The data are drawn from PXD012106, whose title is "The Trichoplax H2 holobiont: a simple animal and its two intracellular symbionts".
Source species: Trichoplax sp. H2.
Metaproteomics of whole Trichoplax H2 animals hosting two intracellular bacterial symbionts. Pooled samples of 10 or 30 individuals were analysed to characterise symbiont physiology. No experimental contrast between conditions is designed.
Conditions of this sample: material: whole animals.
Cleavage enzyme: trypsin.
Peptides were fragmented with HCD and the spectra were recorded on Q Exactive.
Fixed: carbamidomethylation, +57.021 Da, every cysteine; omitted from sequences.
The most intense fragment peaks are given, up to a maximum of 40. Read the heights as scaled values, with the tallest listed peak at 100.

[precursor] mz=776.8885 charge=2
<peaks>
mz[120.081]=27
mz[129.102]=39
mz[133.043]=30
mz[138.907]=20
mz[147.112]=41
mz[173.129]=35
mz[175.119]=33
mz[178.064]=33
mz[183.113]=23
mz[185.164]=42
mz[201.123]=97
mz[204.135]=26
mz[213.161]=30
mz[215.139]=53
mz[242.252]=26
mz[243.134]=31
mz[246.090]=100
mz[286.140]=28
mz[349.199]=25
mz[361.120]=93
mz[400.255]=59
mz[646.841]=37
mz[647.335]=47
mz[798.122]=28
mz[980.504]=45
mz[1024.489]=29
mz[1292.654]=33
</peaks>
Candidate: NMDLVSFTGSTPVGK (0.90)
PTMs: none
Molecular formula: C67H109N17O23S
Calculated monoisotopic mass: 1551.7603 Da
Precursor error: +1.4 ppm
Backbone bonds with an ion: 6 of 14
Neutral mass: 1551.762 Da
Residues whose order the peaks leave open: N1-M2, L4-V5, S6-T11, P12-V13
What each peak is: b(2)+ (246.090) | b(3)+ (361.120) | y(4)+ (400.255) | y(10)+ (980.504) | y(1)+ (147.112) | y(1)-H2O+ (129.102) | int(STP) (286.140) | immonium F (120.081) | y(2)+ (204.135)